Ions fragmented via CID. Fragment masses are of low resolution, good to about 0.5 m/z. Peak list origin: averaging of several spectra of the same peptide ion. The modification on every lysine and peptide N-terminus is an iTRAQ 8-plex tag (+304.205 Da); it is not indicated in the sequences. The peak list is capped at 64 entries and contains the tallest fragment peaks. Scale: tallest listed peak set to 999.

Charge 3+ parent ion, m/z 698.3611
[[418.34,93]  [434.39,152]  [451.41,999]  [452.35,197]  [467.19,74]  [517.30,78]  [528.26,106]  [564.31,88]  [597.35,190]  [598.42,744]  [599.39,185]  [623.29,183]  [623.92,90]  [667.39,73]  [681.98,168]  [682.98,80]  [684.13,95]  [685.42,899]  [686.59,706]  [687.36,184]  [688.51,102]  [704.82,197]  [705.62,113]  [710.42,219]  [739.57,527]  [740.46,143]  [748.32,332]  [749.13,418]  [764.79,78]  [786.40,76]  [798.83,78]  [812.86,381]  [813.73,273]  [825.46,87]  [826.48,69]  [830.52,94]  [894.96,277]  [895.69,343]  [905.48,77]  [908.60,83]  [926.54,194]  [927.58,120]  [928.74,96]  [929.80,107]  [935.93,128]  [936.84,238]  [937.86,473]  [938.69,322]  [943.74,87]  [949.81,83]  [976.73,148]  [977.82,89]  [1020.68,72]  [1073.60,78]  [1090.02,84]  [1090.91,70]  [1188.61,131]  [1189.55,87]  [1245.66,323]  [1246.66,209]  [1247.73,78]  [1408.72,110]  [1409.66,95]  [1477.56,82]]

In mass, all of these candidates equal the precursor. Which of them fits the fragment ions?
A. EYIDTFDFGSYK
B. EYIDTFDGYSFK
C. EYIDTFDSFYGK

Pick B, EYIDTFDGYSFK. Count of matched b and y ions: 12 for A, 16 for B and 12 for C.

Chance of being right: 0.99
Fragment annotation: y1 451.41, y3 685.42, y2 598.42, b10-H2O++ 739.57, y10++ 749.13, b11-H2O++ 812.86, b10++ 748.32, b8 1245.66, b3 710.42, b8 M+1 1246.66, y1 M+1 452.35, b9++ 704.82, b5 926.54, b2 597.35, y2 M+1 599.39, b8++ 623.29, b1 or y1-NH3 434.39, b7 1188.61, b5 M+1 927.58, b9 1408.72, b6-H2O++ 528.26, b9 M+1 1409.66, y11++ or y4-H2O 830.52, b4 825.46, b7 M+1 1189.55, b6 1073.60, y5 905.48, y3-H2O 667.39, y6 1020.68